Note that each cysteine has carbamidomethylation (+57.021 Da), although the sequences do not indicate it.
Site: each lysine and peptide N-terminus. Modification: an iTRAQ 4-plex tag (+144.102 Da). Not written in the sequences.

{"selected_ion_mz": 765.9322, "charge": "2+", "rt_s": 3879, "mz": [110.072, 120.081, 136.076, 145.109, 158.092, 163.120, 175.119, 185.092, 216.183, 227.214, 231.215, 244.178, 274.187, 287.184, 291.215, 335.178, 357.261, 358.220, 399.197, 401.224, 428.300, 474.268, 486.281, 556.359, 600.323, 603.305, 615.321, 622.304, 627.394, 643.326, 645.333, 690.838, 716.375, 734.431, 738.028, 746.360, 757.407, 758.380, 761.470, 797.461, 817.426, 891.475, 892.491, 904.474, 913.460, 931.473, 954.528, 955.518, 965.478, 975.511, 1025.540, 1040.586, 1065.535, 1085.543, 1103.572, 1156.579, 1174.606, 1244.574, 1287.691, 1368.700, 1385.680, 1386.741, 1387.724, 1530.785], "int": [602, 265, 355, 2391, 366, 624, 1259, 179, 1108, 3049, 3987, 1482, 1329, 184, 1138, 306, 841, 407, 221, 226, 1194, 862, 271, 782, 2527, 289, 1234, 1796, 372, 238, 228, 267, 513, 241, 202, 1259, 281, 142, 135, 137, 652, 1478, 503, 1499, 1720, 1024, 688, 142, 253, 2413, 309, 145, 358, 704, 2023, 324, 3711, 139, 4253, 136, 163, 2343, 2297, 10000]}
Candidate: VLAQASTLEAEVR
Confidence: 99%
Formula: C63[13C]3H115N18[15N]O22; Monoisotopic mass: 1529.8535 Da; Cleavages seen: 9 of 12; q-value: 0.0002; Protein's organism: Neisseria gonorrhoeae
Peak assignments:
y(1) +R: 175.119
y(2) +V: 274.187
y(4) +AE: 474.268
y(5) +E: 603.305
y(8) +STL: 904.474
y(9) +A: 975.511
y(10) +Q: 1103.572
y(11) +A: 1174.606
y(12) +L: 1287.691
b(1) +V: 244.178
b(2) +L: 357.261
b(3) +A: 428.300
b(4) +Q: 556.359
b(5) +A: 627.394
y(1)-NH3: 158.092
b(7)-H2O: 797.461
a(1): 216.183
whole tag: 145.109

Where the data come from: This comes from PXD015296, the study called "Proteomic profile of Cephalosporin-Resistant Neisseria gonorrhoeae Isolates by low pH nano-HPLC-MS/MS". The sample was obtained from Neisseria gonorrhoeae. The study compares the whole-cell proteomes of three extended-spectrum cephalosporin-resistant Neisseria gonorrhoeae clinical isolates with the susceptible reference strain ATCC 49226 to explore resistance mechanisms. All four strains were labelled with iTRAQ 4plex, mixed, and fractionated by high-pH reversed-phase chromatography before low-pH nano-LC-MS/MS. Experimental condition: material: cells; medium: GC agar; time: 20 h growth; extract: whole-cell lysate, tryptic peptides; itraq channels: reference strain ATCC 49226 (114) and three cephalosporin-resistant clinical isolates (115, 116, 117). Proteins were proteolysed with trypsin. The mass spectrometer used for acquisition was Q Exactive.